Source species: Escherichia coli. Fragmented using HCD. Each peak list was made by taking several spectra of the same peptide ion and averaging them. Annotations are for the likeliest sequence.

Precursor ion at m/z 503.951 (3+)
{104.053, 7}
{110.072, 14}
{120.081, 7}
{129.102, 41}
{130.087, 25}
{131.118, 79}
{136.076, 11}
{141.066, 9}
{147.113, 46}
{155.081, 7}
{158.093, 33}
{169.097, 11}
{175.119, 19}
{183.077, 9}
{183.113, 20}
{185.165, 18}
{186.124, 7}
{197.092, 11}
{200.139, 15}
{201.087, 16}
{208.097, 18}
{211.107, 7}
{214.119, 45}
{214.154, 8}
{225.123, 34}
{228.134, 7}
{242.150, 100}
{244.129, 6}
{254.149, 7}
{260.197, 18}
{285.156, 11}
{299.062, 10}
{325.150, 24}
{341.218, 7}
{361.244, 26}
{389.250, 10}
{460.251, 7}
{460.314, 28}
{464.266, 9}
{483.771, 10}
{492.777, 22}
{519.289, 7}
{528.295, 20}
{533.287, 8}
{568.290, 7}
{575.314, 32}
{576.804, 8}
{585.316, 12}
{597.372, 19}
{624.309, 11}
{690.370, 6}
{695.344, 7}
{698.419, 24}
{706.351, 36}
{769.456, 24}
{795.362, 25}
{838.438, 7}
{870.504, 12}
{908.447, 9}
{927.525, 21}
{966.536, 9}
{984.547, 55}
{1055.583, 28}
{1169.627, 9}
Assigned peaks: 147.113 is y_1 | 260.197 is y_2 | 361.244 is y_3 | 460.314 is y_4 | 597.372 is y_5 | 698.419 is y_6 | 769.456 is y_7 | 870.504 is y_8 | 927.525 is y_9 | 464.266 is y_9++ | 984.547 is y_10 | 492.777 is y_10++ | 1055.583 is y_11 | 528.295 is y_11++ | 1169.627 is y_12 | 585.316 is y_12++ | 242.150 is b_2 | 341.218 is b_3 | 129.102 is y_1-H2O | 130.087 is y_1-NH3 | 966.536 is y_10-H2O | 483.771 is y_10-H2O++ | 519.289 is y_11-H2O++ | 576.804 is y_12-NH3++ | 690.370 is y_14-NH3++ | 225.123 is b_2-NH3 | 214.154 is a_2 | 186.124 is VN-CO internal | 200.139 is QV-CO internal | 214.119 is VN internal | 228.134 is QV internal | 285.156 is VNA internal | 110.072 is imm H
First choice: LQVNAGGTATHVTLK 0.99
Chemical formula: C65H112N20O21
Monoisotopic mass: 1508.8311 Da
Bond coverage: 13 of 14